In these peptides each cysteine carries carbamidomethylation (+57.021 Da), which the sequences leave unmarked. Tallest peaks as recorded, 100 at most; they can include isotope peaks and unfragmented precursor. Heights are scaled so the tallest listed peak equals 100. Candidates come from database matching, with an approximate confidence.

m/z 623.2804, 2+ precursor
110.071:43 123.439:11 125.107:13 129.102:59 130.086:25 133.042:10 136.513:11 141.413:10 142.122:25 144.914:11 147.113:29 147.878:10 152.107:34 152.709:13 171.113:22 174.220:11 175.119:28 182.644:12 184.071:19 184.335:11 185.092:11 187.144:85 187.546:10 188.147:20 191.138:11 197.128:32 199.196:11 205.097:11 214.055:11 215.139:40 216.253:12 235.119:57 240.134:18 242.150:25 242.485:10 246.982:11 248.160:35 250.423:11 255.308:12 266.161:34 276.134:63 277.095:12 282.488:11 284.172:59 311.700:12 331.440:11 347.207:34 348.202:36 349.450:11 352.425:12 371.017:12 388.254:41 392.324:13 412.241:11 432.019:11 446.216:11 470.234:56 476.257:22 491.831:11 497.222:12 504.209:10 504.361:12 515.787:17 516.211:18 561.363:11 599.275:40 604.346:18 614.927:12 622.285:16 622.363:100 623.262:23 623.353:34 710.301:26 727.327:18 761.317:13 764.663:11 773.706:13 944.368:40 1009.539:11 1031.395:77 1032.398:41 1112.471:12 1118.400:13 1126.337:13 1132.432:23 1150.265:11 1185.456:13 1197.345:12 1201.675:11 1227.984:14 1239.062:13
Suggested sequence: LTSGCQEGEHK (prob. 0.99)
Bond coverage: 6 of 10
Order not shown by the fragments: L1-T2, S3-C5, G8-E9
Peak annotations: 187.144 (a2) | 129.102 (y1-H2O) | 284.172 (y2) | 470.234 (y4) | 110.071 (imm. H) | 944.368 (b9-H2O) | 599.275 (y5) | 215.139 (b2) | 266.161 (y2-H2O) | 197.128 (b2-H2O) | 147.113 (y1) | 710.301 (y6-NH3) | 130.086 (y1-NH3) | 188.147 (a2+i) | 727.327 (y6) | 516.211 (y9^2) | 133.042 (imm. C(cam))

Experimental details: Species of origin: Homo sapiens. Experimental condition: clinical group: histologically normal; time: adult; material: ovary; extract: basic reversed-phase peptide fractionation; method: basic reversed-phase fractionation, LTQ Orbitrap Elite; fraction: 03. The spectra were recorded with HCD fragmentation.